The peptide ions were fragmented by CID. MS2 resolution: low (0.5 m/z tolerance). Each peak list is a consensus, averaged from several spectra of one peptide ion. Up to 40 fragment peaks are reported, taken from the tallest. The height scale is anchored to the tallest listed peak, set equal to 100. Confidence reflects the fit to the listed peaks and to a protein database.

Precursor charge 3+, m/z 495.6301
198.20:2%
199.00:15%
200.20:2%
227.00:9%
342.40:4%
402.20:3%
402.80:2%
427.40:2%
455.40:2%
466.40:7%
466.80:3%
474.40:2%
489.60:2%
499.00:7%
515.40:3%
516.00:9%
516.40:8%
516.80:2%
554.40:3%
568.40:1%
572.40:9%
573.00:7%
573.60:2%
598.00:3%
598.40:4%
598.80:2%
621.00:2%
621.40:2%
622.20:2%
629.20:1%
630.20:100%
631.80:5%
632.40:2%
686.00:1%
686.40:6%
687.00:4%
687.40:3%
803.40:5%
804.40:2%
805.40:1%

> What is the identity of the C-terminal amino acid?
Residue: lysine (K).

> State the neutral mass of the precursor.
Neutral mass = 3 × (m/z − 1.00728) = 1483.868 Da.

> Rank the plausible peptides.
LLDIVKPEIM(ox)GLK
Estimated probability: 99%

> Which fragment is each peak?
803.40 (y7), 402.20 (y7^2), 466.40 (y8^2), 516.00 (y9^2), 572.40 (y10^2), 630.20 (y11^2), 686.40 (y12^2), 227.00 (b2), 554.40 (b5), 199.00 (a2), 804.40 (y7 iso1)

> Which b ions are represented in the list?
b2 and b5.

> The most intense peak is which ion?
Peak at m/z 630.20, assigned y11^2: the last 11 residues (DIVKPEIMGLK), charge 2+.